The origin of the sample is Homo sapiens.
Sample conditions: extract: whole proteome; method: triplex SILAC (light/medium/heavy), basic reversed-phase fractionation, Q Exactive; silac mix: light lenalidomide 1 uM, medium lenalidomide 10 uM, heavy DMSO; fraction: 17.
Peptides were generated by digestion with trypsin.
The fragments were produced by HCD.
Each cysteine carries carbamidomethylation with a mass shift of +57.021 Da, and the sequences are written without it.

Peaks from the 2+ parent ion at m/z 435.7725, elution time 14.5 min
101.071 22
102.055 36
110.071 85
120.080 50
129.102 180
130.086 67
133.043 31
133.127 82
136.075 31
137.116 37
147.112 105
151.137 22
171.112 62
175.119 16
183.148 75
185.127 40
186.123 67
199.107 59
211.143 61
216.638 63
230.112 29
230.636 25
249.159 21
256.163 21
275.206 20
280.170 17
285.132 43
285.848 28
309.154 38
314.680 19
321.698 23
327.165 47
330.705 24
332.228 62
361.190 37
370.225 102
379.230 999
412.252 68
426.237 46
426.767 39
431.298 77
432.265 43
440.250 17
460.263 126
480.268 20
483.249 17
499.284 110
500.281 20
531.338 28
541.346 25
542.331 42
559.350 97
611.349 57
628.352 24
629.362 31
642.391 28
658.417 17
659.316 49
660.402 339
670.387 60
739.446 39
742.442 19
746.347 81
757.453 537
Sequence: IPTQVGKK
Est. probability: 99%
Modified residues: none
Molecular formula: C39H71N11O11
Explained intensity: 70%
Source protein: Rab11 family-interacting protein 1 (RAB11FIP1, Q6WKZ4)
Protein positions: 1272-1279
Observed mass: 869.530 Da
Order not shown by the fragments: none
Peak identities: 379.23 (y7^2+), 757.45 (y7), 660.40 (y6), 129.10 (y1-H2O), 147.11 (y1), 370.23 (y7-H2O^2+), 559.35 (y5), 431.30 (y4), 183.15 (a2), 412.25 (a4), 130.09 (y1-NH3), 186.12 (internal-GK), 171.11 (internal-PT-CO), 332.23 (y3), 211.14 (b2), 199.11 (internal-PT), 611.35 (internal-PTQVGK), 327.17 (internal-PTQ), 542.33 (y5-NH3), 739.45 (y7-H2O), 426.77 (parent-H2O^2+), 309.15 (internal-PTQ-H2O), 230.11 (internal-TQ), 642.39 (y6-H2O), 330.71 (y6^2+), 321.70 (y6-H2O^2+), 101.07 (imm(Q)), 275.21 (y2), 440.25 (b4)